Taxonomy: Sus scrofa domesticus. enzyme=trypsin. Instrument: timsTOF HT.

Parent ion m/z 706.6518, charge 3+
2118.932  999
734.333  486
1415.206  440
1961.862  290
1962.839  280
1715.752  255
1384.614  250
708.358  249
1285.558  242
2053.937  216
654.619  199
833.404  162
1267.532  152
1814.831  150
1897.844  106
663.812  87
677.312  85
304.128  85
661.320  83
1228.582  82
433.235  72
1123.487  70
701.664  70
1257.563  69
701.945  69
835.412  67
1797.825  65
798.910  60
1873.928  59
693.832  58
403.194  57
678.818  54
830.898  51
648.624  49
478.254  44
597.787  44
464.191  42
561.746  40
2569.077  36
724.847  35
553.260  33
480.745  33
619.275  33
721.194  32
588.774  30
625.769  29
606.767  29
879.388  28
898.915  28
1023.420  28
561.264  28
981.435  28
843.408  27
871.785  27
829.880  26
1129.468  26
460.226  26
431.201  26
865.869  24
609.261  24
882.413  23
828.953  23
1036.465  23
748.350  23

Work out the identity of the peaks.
{"y_4": 433.24, "y_6": 677.31, "y_7": 734.33, "y_8": 833.40, "y_12 2+": 663.81, "y_15 2+": 829.88, "y_16": 1715.75, "y_17": 1814.83, "y_18": 1961.86, "y_18 2+": 981.44, "b_3": 304.13, "b_4": 403.19, "b_5": 460.23, "b_11 2+": 561.75, "b_12": 1285.56, "b_13": 1384.61, "y_17-NH3": 1797.83, "y_17-H2O 2+": 898.92, "b_12-H2O": 1267.53, "a_12": 1257.56}

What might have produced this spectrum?
GVM(ox)VGM(ox)GQKDSYVGDEAQSK (99%)

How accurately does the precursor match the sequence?
Error -3.3 ppm vs. calculated m/z 706.6541.